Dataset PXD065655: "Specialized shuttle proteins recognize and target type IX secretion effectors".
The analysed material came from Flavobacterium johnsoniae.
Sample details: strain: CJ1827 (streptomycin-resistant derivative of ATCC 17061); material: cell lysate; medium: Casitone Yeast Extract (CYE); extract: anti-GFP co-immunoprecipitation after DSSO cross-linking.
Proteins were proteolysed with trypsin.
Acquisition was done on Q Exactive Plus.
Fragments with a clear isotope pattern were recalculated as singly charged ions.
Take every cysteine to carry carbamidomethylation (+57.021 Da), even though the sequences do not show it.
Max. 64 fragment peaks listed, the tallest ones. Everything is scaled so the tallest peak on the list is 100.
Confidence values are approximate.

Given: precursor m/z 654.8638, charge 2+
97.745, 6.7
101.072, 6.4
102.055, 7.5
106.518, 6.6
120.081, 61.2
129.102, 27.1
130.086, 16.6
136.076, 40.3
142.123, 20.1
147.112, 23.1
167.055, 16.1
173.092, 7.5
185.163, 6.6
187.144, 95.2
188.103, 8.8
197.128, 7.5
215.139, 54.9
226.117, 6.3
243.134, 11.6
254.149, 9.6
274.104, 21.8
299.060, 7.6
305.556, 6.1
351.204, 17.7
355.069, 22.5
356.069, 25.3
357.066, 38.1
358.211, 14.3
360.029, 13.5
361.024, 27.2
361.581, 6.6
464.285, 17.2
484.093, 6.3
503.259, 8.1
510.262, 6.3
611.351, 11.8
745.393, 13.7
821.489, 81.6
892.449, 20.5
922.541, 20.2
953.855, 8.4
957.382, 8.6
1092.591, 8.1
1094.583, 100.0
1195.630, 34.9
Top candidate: ITGDTPLFIGFK [99%]
Mods: none; Mass error: +0.4 ppm; Backbone bonds with an ion: 8 of 11; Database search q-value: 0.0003; Protein: Hypothetical lipoprotein (Fjoh_0092, A5FNU6); Protein positions: 76-87; Neutral mass: 1307.713 Da; Order not shown by the fragments: G3-D4, P6-L7, G10-F11
What each peak is:
97.745, 6.7 ?
101.072, 6.4 ?
102.055, 7.5 ?
106.518, 6.6 ?
120.081, 61.2 imm F
129.102, 27.1 y1-H2O
130.086, 16.6 y1-NH3
136.076, 40.3 ?
142.123, 20.1 ?
147.112, 23.1 y1
167.055, 16.1 ?
173.092, 7.5 ?
185.163, 6.6 ?
187.144, 95.2 a2
188.103, 8.8 ?
197.128, 7.5 b2-H2O
215.139, 54.9 b2
226.117, 6.3 ?
243.134, 11.6 ?
254.149, 9.6 b3-H2O
274.104, 21.8 internal-TGD
299.060, 7.6 ?
305.556, 6.1 ?
351.204, 17.7 y3
355.069, 22.5 ?
356.069, 25.3 ?
357.066, 38.1 ?
358.211, 14.3 internal-PLF
360.029, 13.5 ?
361.024, 27.2 ?
361.581, 6.6 ?
464.285, 17.2 y4
484.093, 6.3 ?
503.259, 8.1 ?
510.262, 6.3 ?
611.351, 11.8 y5
745.393, 13.7 ?
821.489, 81.6 y7
892.449, 20.5 ?
922.541, 20.2 y8
953.855, 8.4 ?
957.382, 8.6 ?
1092.591, 8.1 ?
1094.583, 100.0 y10
1195.630, 34.9 y11